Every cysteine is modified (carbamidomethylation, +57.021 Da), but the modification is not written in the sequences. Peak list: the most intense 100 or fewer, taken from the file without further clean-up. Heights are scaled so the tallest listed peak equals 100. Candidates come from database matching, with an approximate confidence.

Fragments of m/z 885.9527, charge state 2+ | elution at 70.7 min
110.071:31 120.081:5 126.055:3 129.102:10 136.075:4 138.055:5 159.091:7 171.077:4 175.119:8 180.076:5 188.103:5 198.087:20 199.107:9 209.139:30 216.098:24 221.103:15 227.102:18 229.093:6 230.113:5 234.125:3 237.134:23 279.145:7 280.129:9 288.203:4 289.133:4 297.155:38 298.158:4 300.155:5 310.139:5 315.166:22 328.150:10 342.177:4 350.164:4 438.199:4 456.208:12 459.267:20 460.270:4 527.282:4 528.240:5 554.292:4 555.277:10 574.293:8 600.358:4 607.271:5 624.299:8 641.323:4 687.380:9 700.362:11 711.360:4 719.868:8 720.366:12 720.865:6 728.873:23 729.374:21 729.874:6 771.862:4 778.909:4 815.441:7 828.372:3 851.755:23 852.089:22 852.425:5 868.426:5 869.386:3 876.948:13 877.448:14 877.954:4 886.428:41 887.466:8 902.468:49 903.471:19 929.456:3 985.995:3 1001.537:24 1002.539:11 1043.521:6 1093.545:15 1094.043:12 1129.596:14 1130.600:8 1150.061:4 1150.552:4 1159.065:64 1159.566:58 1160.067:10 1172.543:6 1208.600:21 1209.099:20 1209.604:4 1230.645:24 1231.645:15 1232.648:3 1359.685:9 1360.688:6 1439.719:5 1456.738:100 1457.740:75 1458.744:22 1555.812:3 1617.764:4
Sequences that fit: {"QSVPETQVSQLDNGLR": 0.99}
Modified residues: none; Chemical formula: C73H123N23O28; Calculated mass: 1769.8908 Da; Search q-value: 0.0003; Protein match: Cytochrome b-c1 complex subunit 1, mitochondrial (UQCRC1, P31800); Location: 43-58; Precursor neutral mass: 1769.891 Da; Specificity: one end was not made by the enzyme
Fragment annotation: y13 (1456.738); y13 iso1 (1457.740); y8 (902.468); b3-18 (297.155); b2 (216.098); y11 (1230.645); y9 (1001.537); y13^2 (728.873); b3 (315.166); y13 iso2 (1458.744); y13^2 iso1 (729.374); y4 (459.267); b2-18 (198.087); y8 iso1 (903.471); int. PE (227.102); y11 iso1 (1231.645); y10 (1129.596); p-18^2 iso1 (877.448); p-18^2 (876.948); int. PETQ (456.208); y13-17^2 (720.366); y9 iso1 (1002.539); int. PET (328.150); int. PETQV (555.277); y6 (687.380); y12 (1359.685); int. PE-28 (199.107); y1 (175.119); y10 iso1 (1130.600); b6-18 (624.299); y13-18^2 (719.868); y5 (574.293); y7 (815.441); y13^2 iso2 (729.874); y13-17^2 iso1 (720.865); y12 iso1 (1360.688); a2 (188.103); y13-17 (1439.719); int. TQ (230.113); int. PET-18 (310.139); p-18^2 iso2 (877.954); y2 (288.203); b3-18 iso1 (298.158); y4 iso1 (460.270); y14 (1555.812); y11 iso2 (1232.648)

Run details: Organism(s): Bos taurus. Rod outer segments in LiP buffer, calmodulin titration, 5 min proteinase K or water, boiled, deoxycholate, TCEP/iodoacetamide, trypsin/Lys-C, C18 cleanup; Easy-nLC 1200 C18 120 min gradient, Orbitrap Exploris 480, 41-window DIA; pooled DDA for library. The sample: material: rod outer segment membranes. The protease here was trypsin. MS2 spectra: HCD, acquired on Orbitrap Exploris 480.